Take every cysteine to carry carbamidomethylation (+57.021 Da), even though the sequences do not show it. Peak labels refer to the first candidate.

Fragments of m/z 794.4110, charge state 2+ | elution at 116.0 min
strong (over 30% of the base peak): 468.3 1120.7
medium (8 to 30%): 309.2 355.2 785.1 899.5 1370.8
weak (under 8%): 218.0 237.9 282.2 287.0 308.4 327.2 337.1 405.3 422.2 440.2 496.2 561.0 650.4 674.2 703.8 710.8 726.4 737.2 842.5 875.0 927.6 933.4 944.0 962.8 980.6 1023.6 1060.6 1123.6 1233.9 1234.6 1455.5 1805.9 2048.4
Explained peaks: y(2) +AK 218.0 | y(4) +YD 496.2 | y(6) +MV 726.4 | y(9) +PSL 1023.6 | y(10) +P 1120.7 | y(11) +L 1233.9 | y(13)++ +AD 710.8 | b(4) 355.2 | b(5) +L 468.3 | b(13) 1370.8 | y(14)-H2O++ 737.2 | b(4)-H2O 337.1 | a(4) 327.2 | a(5) 440.2 | parent-H2O++ 785.1
Rank 1: PAADLPPSLMVYDAK (99%)
Modified residues: none | Monoisotopic mass: 1586.8014 Da | Error: +3.8 ppm | Explained intensity: 70% | Protein: 4-hydroxybenzoyl-CoA reductase, beta subunit (hcrB, A0A975BX01) | Species: Desulfonema magnum | Measured neutral mass: 1586.807 Da | Order not fixed by the main ion series: P1-A2, A3-D4, P7-L9, M10-V11, Y12-D13, A14-K15

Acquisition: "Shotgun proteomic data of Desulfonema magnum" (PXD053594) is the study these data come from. Organism: Desulfonema magnum str. Montpellier. Proteins were digested with trypsin. Instrument: Bruker Daltonics amaZon series. Expect fragment mass errors of up to 0.5 m/z.